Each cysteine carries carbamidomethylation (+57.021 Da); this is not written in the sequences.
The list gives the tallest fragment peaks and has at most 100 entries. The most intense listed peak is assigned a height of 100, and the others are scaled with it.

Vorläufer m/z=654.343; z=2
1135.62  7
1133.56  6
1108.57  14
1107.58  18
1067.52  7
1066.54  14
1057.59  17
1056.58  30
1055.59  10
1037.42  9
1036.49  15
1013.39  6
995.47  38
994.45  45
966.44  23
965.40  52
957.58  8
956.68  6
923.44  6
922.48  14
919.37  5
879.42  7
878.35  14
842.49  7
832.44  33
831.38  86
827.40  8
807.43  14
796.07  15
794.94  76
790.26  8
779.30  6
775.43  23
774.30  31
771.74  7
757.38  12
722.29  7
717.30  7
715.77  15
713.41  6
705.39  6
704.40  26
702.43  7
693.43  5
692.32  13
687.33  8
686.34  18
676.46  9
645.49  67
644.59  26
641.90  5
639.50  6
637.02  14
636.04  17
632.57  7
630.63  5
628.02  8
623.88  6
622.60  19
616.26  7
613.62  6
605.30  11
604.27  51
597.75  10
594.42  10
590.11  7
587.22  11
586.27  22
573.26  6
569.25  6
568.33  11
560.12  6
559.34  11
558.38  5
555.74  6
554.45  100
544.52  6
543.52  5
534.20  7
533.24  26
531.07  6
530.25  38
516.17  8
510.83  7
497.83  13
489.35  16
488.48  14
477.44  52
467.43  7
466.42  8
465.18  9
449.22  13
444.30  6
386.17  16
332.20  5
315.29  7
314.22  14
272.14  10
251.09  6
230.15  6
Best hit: TVLYGGLAM[+15.9949]NPR
Match probability: 99%
Also possible: nothing close
Modifications: oxidation on M9 | Molecular formula: C57H94N16O17S | Share of listed intensity explained: 48% | Backbone bonds with an ion: 10 of 11 | Protein: fructose-bisphosphatase (KP509_15G024400, A0A8T2T5I1) | Protein positions: 326-337
Interpreted peaks:
272.14	y2
314.22	b3
386.17	y3
449.22	a4
477.44	b4
497.83	y9 2+
516.17	y4-NH3 or b5-H2O
533.24	y4
554.45	y10 2+
573.26	b6-H2O
586.27	y5-H2O
604.27	y5
605.30	y5 13C
645.49	precursor-H2O 2+
686.34	b7-H2O
687.33	b7-H2O 13C
704.40	b7
705.39	b7 13C
717.30	y6
757.38	b8-H2O or y7-NH3
774.30	y7
831.38	y8
832.44	y8 13C
922.48	b9
923.44	b9 13C
994.45	y9
1036.49	b10
1037.42	b10 13C
1107.58	y10
1108.57	y10 13C
1133.56	b11

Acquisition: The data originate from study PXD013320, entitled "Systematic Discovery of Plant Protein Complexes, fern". The material is from Ceratopteris richardii. The sample: run type: fraction series; material: frond extract; extract: native extract, size exclusion chromatography. Protease: trypsin. Source instrument: Orbitrap Fusion. Fragment tolerance: 0.5 m/z.